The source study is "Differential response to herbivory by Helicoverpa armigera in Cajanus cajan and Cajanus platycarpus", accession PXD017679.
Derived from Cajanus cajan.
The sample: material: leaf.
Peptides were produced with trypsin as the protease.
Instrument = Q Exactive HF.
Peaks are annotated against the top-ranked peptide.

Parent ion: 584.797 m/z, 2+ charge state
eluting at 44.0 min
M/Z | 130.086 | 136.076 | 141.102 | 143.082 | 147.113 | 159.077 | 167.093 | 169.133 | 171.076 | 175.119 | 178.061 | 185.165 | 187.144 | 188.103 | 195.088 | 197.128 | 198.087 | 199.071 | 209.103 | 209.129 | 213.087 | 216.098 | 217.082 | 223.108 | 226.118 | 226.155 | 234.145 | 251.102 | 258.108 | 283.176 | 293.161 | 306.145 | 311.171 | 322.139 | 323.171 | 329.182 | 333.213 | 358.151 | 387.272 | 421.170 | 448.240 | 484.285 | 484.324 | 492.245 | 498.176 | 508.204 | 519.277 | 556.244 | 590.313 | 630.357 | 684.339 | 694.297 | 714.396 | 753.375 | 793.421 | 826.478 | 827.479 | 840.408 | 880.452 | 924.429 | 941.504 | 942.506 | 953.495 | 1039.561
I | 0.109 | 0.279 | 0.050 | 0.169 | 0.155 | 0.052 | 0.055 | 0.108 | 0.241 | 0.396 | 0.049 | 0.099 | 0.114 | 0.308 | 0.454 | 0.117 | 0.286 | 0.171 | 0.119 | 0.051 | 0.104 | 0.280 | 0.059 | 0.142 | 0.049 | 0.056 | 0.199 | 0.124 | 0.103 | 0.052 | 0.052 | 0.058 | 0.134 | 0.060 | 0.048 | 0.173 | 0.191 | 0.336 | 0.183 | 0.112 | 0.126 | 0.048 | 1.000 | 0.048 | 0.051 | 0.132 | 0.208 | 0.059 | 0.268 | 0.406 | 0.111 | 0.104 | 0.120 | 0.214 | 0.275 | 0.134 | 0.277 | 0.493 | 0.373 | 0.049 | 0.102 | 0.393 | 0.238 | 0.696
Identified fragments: 147.113 -> y1 | 234.145 -> y2 | 333.213 -> y3 | 448.240 -> y4 | 519.277 -> y5 | 590.313 -> y6 | 753.375 -> y7 | 840.408 -> y8 | 953.495 -> y9 | 216.098 -> b2 | 329.182 -> b3 | 130.086 -> y1-NH3 | 198.087 -> b2-H2O | 199.071 -> b2-NH3 | 311.171 -> b3-H2O | 188.103 -> a2 | 258.108 -> internal-AAD | 306.145 -> internal-YAA | 322.139 -> internal-SYA | 421.170 -> internal-YAAD | 136.076 -> imm(Y)
Possible identities: {"NTLSYAADVSK": "99%"}
Modifications: none
Formula: C50H81N13O19
Explained intensity: 35%
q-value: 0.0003
Source protein: Uncharacterized protein (KK1_030365, A0A151RZN4)
Residues: 56-66
Measured neutral mass: 1167.579 Da
Another precursor seems to contribute: KPDLNDPVLR [z=2] - 175.119 -> y1 | 226.155 -> b2 | 387.272 -> y3 | 484.324 -> y4 | 826.478 -> y7 | 941.504 -> y8